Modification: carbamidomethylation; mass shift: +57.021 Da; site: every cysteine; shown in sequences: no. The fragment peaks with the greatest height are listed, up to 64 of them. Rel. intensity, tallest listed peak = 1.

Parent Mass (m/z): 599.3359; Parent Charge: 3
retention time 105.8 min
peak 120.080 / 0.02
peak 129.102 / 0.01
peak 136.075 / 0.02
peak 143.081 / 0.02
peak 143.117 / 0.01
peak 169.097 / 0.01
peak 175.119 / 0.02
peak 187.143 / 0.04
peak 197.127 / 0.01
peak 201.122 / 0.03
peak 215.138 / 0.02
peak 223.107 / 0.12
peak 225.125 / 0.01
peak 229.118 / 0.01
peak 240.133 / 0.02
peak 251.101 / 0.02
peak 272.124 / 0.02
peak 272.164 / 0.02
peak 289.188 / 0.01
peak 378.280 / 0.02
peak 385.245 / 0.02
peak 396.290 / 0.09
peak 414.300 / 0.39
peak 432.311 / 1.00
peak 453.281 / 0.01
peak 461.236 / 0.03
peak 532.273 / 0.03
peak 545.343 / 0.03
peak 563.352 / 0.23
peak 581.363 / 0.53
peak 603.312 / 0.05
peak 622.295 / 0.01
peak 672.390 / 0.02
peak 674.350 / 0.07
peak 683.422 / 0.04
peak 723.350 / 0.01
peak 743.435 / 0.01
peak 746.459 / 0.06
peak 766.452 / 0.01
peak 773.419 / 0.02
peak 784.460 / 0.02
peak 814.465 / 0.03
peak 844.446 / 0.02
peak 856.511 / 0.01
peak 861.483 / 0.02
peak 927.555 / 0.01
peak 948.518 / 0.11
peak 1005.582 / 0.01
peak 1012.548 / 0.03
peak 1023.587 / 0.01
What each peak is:
y3 +AAK: 289.188
y5 +GD: 461.236
y6 +A: 532.273
y7 +A: 603.312
y8 +A: 674.350
y9 +V: 773.419
y10 +A: 844.446
y12 +PA: 1012.548
b2 +TL: 215.138
b3 +G: 272.164
b4 +L: 385.245
b9: 784.460
b12 +PAA: 1023.587
y1-H2O: 129.102
y2-NH3: 201.122
b2-H2O: 197.127
b9-H2O: 766.452
b12-H2O: 1005.582
a2: 187.143
Plausible peptides:
* TLGLIGSAAPAAVAAAGDAAK (confidence 90%)
Chemical formula: C78H134N22O26
Precursor mass error: +1.1 ppm
Intensity explained: 14%
Cleavages seen: 11 of 20
Organism: Mycobacterium tuberculosis
Observed mass: 1794.986 Da
Stretches of unproven order: T1-L2, I5-A9, P10-A11, G17-D18, A19-K21

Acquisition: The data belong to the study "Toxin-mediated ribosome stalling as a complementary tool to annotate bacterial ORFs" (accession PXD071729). The biological material was derived from Mycobacterium tuberculosis H37Rv. The proteins underwent trypsin digestion. Instrument used: Orbitrap Eclipse.